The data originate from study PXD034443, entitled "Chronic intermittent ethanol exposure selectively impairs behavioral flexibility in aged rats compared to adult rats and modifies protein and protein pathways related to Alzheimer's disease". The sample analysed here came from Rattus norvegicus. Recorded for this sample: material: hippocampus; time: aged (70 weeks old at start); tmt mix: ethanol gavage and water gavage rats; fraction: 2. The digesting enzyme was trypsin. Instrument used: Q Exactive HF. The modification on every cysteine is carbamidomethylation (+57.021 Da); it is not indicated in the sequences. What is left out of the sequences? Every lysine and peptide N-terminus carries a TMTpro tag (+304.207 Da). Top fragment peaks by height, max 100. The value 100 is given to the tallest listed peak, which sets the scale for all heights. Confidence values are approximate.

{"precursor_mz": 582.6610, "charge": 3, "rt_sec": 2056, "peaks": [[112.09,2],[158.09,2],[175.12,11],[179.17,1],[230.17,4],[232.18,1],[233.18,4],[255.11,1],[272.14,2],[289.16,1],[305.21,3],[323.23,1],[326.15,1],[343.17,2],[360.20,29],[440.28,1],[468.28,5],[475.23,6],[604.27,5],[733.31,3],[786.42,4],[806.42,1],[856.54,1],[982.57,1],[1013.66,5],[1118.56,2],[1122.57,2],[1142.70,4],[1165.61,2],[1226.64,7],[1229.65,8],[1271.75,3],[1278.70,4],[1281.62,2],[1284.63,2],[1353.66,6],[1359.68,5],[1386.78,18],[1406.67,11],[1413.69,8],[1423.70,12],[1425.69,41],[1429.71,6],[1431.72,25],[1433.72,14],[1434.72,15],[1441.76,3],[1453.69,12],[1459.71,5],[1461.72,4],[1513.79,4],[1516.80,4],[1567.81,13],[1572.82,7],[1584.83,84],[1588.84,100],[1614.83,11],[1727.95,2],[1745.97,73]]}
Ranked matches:
  YLKEEDANR, 99%
PTMs: only the fixed ones
Elemental formula: C64[13C]14H126N16[15N]4O24
Calculated mass: 1744.9605 Da
Precursor error: +0.4 ppm
Matched intensity: 29%
Backbone bonds with an ion: 8 of 8
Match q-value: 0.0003
Observed mass: 1744.961 Da
Order not shown by the fragments: none
Peak identities: 1745.97 [p], 360.20 [y3], 1386.78 [b6], 175.12 [y1], 475.23 [y4], 468.28 [b1], 1013.66 [b3], 604.27 [y5], 1278.70 [y8], 1142.70 [b4], 1271.75 [b5], 733.31 [y6], 305.21 [tag ion], 343.17 [y3-17], 1165.61 [y7], 158.09 [y1-17], 272.14 [y2-17], 112.09 [imm. R-17], 440.28 [a1], 289.16 [y2]